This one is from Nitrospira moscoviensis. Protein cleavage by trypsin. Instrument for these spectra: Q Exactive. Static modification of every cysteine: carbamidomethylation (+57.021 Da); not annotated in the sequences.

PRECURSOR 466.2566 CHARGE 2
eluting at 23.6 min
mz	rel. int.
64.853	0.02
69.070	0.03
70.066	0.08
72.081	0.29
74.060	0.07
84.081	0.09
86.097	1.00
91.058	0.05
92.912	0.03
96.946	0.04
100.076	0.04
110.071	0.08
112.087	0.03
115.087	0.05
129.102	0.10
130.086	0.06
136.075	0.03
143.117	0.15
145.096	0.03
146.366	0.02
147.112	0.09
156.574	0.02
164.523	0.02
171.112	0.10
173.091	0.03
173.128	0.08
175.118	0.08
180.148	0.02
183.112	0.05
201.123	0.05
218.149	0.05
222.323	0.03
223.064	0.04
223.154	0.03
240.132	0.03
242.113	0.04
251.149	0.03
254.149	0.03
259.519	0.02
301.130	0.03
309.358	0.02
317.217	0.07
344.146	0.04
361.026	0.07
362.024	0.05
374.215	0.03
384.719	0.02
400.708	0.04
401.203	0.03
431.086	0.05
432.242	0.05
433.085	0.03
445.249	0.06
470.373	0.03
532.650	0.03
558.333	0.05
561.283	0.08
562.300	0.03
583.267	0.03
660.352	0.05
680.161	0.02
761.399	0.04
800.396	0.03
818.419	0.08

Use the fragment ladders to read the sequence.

The uncharged mass of the precursor at m/z 466.2566 (2+) is 930.499 Da.

y ions: C-terminus first, starting mass water plus a proton (19.018):
y1 147.112: +128.094 = K
y2 218.149: +71.037 = A
y3 317.217: +99.068 = V
y4 432.242: +115.025 = D
y5 561.283: +129.041 = E
y6 660.352: +99.069 = V
y7 761.399: +101.047 = T
y8 818.419: +57.020 = G
Remaining mass between the last y ion and MH+: 113.09 = L/I

Peptide: IGTVEDVAK | calculated mass: 930.502 Da. The steps do not tell L from I, so the letters chosen there are not shown by the ladders.

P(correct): 99%
Annotation:
  72.081 V immonium
  74.060 T immonium
  84.081 K-NH3 immonium
  86.097 L/I immonium
  129.102 y1-H2O
  130.086 y1-NH3
  143.117 a2
  147.112 y1
  171.112 b2
  201.123 y2-NH3
  218.149 y2
  254.149 b3-H2O
  317.217 y3
  400.708 y8-H2O²⁺
  401.203 y8-NH3²⁺
  432.242 y4
  561.283 y5
  660.352 y6
  761.399 y7
  818.419 y8